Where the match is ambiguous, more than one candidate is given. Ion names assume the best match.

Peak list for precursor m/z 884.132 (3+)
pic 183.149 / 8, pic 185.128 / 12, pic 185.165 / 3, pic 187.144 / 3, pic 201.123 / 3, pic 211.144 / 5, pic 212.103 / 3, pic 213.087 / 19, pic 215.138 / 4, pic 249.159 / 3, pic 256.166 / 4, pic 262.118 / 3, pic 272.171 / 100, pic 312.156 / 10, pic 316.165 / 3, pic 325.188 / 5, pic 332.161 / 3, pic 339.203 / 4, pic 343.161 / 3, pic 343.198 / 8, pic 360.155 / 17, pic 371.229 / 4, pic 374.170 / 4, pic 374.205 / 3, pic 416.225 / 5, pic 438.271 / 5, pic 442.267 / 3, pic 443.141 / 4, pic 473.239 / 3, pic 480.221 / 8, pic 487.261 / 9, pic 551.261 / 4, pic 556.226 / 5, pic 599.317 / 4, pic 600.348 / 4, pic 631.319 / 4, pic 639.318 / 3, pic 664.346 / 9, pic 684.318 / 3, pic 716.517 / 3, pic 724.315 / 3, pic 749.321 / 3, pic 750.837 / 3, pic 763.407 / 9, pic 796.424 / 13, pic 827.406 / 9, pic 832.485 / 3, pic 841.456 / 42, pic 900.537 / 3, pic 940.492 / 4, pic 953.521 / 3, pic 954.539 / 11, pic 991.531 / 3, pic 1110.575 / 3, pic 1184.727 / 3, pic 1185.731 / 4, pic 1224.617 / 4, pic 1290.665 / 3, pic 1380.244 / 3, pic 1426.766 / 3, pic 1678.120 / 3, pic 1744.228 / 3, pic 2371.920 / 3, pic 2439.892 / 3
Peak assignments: 183.149 int LP-CO; 185.128 b2; 201.123 int SL; 211.144 int LP; 212.103 int NP; 213.087 int PD; 256.166 b3; 272.171 y2; 316.165 y5++; 325.188 b4-H2O; 343.198 b4; 360.155 int PDF; 371.229 int ASLV; 438.271 b5-H2O; 443.141 int S(-h2o)DEE; 473.239 int PDFI; 631.319 y5; 841.456 y7; 954.539 y8; 1110.575 b11; 1224.617 b12; 1426.766 y12
Ranking:
#1 AIASLVS(-h2o)DEELNPDFILPLPFDPR - very low
#2 AIASLVSD(-h2o)EELNPDFILPLPFDPR - very low
#3 AIASLVSDE(-h2o)ELNPDFILPLPFDPR - very low
#4 AIASLVSDEE(-h2o)LNPDFILPLPFDPR - very low
These differ only in where the modification sits.
Precursor neutral mass: 2649.374 Da

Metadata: The sample: organism: SEM1b microbial consortium (Ruminiclostridium thermocellum, Coprothermobacter proteolyticus, Methanothermobacter thermautotrophicus and others); material: cells from culture; medium: spruce cellulose medium; time: 13 h. Digested with trypsin. The fragmentation method was HCD, and the measurements were made on Q Exactive.